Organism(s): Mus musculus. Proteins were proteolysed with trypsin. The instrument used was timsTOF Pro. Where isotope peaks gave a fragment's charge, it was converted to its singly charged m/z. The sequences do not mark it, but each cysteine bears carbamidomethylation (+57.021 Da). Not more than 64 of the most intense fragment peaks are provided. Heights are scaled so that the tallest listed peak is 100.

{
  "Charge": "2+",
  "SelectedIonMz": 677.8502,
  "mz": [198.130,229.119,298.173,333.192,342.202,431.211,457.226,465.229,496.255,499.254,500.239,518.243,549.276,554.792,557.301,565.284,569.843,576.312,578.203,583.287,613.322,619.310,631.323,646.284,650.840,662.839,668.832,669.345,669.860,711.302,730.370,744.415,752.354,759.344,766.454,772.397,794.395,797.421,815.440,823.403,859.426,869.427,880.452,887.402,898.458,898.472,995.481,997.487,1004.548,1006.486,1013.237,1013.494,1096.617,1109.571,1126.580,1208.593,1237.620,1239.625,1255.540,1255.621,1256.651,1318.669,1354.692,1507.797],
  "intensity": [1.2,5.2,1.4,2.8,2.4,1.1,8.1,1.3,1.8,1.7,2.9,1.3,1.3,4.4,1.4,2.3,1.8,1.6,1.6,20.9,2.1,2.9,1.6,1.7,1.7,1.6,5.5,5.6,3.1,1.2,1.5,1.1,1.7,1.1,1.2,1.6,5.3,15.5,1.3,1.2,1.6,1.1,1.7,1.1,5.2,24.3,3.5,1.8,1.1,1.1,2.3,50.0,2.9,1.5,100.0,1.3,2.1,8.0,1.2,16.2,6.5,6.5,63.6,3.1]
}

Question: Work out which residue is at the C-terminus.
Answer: Lysine, i.e. K.

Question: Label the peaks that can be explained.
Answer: [(333.192, "y2 +WK"), (496.255, "y3 +Y"), (583.287, "y4 +S"), (797.421, "y5 +K[+86.0368]"), (898.472, "y6 +T"), (1013.494, "y7 +D"), (1126.580, "y8 +L"), (1255.621, "y9 +E"), (229.119, "b2 +VE"), (342.202, "b3 +L"), (457.226, "b4 +D"), (1208.593, "b9"), (565.284, "y4-H2O"), (880.452, "y6-H2O"), (995.481, "y7-H2O"), (554.792, "y8-H2O²⁺"), (1237.620, "y9-H2O"), (619.310, "y9-H2O²⁺"), (1354.692, "precursor"), (431.211, "DTK[+86.0368] internal"), (518.243, "DTK[+86.0368]S internal")]

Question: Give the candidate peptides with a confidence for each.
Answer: VELDTK[+86.0368]SYWK (90%)

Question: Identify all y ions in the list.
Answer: y2, y3, y4, y5, y6, y7, y8 and y9.

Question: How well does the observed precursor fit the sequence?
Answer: theoretical_mz=677.8481; error=+3.1 ppm.